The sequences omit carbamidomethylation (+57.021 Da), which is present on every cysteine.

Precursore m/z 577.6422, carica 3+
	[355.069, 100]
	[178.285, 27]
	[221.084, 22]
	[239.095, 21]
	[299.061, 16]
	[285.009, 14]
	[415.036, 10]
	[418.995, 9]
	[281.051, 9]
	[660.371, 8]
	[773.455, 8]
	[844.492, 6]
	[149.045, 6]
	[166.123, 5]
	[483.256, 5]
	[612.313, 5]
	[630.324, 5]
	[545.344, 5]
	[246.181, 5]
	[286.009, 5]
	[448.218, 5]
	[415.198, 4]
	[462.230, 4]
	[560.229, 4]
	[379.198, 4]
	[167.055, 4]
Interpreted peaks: y(5) (660.371), y(6) (773.455), y(7) (844.492), b(5) (483.256), b(6)-H2O (612.313), b(6) (630.324), y(4) (545.344), y(2) (246.181), b(4)-NH3 (379.198)
Peptide: QPVASFEQALDWLVK
How sure: 0.99
PTMs: none
Share of listed intensity explained: 16%
Bonds covered: 7 of 14
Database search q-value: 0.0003
Species: Escherichia coli
Observed mass: 1729.905 Da

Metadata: organism=Escherichia coli. Experimental condition: run type: fraction series; strain: K12; material: affinity pull-down eluate from cell lysate; genotype: SPA-tagged nusG; treatment: anti-FLAG pull-down, bait NusG; extract: sulfo-SDA crosslinked tryptic peptides, peptide size exclusion fraction; fraction: SEC fraction 08. The digestion used trypsin. Spectra were acquired on Orbitrap Fusion Lumos.